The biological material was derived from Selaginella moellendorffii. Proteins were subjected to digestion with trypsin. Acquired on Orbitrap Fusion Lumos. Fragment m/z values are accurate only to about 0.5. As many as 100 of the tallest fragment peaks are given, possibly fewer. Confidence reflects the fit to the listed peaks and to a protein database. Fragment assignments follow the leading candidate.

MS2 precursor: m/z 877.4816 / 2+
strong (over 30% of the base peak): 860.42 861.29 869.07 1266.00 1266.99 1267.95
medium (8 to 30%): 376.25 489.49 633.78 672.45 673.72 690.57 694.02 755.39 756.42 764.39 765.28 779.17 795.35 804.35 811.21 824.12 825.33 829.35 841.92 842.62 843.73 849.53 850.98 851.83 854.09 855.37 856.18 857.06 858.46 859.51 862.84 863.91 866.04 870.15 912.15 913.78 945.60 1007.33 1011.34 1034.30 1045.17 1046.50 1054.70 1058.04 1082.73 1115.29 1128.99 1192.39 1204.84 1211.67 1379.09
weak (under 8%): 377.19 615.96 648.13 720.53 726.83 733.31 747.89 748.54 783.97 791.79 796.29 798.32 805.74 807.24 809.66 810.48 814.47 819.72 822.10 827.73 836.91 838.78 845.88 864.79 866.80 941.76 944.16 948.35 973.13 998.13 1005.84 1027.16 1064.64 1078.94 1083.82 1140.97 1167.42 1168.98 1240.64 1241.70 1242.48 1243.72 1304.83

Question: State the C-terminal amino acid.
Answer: K, that is, lysine.

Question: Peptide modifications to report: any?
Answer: The answer is no.

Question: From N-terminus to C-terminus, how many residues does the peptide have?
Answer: 15 amino acid residues.

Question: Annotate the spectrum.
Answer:
b3 376.25
b3 iso1 377.19
b4 489.49
y6 672.45
y8 842.62
y9 1005.84
b9-18 1064.64
b9 1082.73
b9 iso1 1083.82
y11 1266.00
y12 1379.09

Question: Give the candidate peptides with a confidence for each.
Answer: DFILPYYGLGQVQLK
Estimated probability: 99%

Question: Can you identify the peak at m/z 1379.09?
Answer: It is y12 at m/z 1379.09: the last 12 residues (LPYYGLGQVQLK), charge 1+.

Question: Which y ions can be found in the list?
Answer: y6, y8, y9, y11 and y12.